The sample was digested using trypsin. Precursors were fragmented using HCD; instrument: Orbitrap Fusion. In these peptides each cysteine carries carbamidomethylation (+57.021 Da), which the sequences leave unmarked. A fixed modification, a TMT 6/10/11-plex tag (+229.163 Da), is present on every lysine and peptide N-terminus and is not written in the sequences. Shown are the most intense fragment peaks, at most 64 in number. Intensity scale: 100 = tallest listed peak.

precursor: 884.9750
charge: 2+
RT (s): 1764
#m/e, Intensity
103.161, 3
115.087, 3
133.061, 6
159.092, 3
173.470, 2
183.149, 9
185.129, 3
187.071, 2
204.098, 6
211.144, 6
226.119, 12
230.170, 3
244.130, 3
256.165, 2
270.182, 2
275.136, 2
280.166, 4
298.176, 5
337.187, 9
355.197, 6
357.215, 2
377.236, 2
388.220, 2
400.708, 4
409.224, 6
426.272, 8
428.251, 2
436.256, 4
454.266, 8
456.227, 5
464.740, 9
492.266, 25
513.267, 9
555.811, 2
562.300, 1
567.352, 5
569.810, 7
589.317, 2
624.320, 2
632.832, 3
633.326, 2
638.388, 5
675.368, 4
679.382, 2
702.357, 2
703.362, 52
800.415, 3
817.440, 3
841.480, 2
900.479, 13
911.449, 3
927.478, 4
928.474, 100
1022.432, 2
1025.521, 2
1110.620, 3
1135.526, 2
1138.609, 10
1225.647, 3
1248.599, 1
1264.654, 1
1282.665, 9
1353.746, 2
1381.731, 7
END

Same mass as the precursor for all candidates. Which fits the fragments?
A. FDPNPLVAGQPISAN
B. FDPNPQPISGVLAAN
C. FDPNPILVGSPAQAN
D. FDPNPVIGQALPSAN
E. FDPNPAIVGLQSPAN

B. Tally of matched b and y ions: 7 for A, 16 for B, 7 for C, 7 for D and 7 for E.

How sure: 0.99
Ions assigned: 133.061 y1, 183.149 int(PI-CO), 185.129 int(LA), 187.071 y2-NH3, 204.098 y2, 211.144 int(PI), 226.119 int(PQ), 230.170 whole tag, 244.130 int(SGV), 256.165 int(LAA), 270.182 int(GVL), 275.136 y3, 280.166 int(PIS-H2O), 298.176 int(PIS), 355.197 int(PISG), 357.215 int(ISGV), 377.236 b1, 388.220 y4, 436.256 int(PQPI), 454.266 int(PISGV), 492.266 b2, 567.352 int(PISGVL), 589.317 b3, 675.368 a4, 703.362 b4, 800.415 b5, 841.480 y9, 900.479 a6, 911.449 b6-NH3, 928.474 b6, 1025.521 b7, 1110.620 a8, 1138.609 b8, 1225.647 b9, 1264.654 b10-H2O, 1282.665 b10, 1353.746 a11, 1381.731 b11